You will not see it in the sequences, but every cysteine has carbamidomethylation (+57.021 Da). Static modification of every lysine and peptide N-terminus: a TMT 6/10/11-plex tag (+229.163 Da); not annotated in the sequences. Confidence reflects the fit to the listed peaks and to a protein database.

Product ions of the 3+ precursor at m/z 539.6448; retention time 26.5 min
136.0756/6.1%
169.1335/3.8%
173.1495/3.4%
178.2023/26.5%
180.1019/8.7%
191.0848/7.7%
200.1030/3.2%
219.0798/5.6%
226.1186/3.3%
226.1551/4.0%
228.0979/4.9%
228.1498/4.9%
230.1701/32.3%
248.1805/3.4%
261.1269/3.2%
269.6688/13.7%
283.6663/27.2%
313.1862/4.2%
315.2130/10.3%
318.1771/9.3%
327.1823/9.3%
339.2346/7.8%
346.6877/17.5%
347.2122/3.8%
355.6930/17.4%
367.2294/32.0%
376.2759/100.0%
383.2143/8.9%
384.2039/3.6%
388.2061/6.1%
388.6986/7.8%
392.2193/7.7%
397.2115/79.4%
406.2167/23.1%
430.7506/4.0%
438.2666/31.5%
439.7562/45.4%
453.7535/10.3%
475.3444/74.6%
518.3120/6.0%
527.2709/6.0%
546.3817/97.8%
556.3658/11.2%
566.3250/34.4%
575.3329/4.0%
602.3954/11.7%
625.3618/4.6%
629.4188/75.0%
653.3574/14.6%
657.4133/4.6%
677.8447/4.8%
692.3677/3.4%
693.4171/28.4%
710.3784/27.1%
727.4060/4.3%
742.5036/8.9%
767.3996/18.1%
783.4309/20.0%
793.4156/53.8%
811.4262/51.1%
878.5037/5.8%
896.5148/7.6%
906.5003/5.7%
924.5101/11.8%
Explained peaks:
- y1, 376.2759
- y2, 475.3444
- y3, 546.3817
- y4, 693.4171
- y4^2, 347.2122
- b1, 367.2294
- b2, 438.2666
- b3, 566.3250
- b3^2, 283.6663
- b4, 653.3574
- b4^2, 327.1823
- b5, 710.3784
- b5^2, 355.6930
- b6, 811.4262
- b6^2, 406.2167
- b7, 924.5101
- y4-CH4SO, 629.4188
- y4-CH4SO^2, 315.2130
- y5-CH4SO, 742.5036
- b4-H2O^2, 318.1771
- b5-H2O, 692.3677
- b5-H2O^2, 346.6877
- b6-H2O, 793.4156
- b6-H2O^2, 397.2115
- b7-H2O, 906.5003
- b7-H2O^2, 453.7535
- b8-H2O^2, 527.2709
- a1, 339.2346
- a4, 625.3618
- a6, 783.4309
- a7, 896.5148
- precursor-CH4SO^3, 518.3120
- internal M[+15.9949]A-CO, 191.0848
- internal AQ, 200.1030
- internal M[+15.9949]A, 219.0798
- internal IM[+15.9949], 261.1269
- tag ion, 230.1701
Peptide: HAQSGTIM[+15.9949]AVK
Estimated confidence: 99%
Alternative assignments: none in contention
Modifications: oxidation on M8
Share of listed intensity explained: 80%
Protein match: Dual specificity mitogen-activated protein kinase kinase 3 (Map2k3, O09110)
Position in protein: 83-93
Protein's organism: Mus musculus
Precursor neutral mass: 1615.913 Da
Order not shown by the fragments: none

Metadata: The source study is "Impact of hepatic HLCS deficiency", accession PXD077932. The sample is from Mus musculus. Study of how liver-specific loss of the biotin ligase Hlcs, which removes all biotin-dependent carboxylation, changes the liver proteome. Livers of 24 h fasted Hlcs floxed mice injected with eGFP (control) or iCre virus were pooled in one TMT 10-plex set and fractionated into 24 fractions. Recorded for this sample: run type: fraction series; material: liver; genotype: Hlcs floxed; time: 24 h fasted; tmt mix: eGFP-injected control and iCre-injected Hlcs liver knockout; fraction: 3. The enzyme used for digestion was trypsin. Measured on Orbitrap Fusion Lumos (HCD).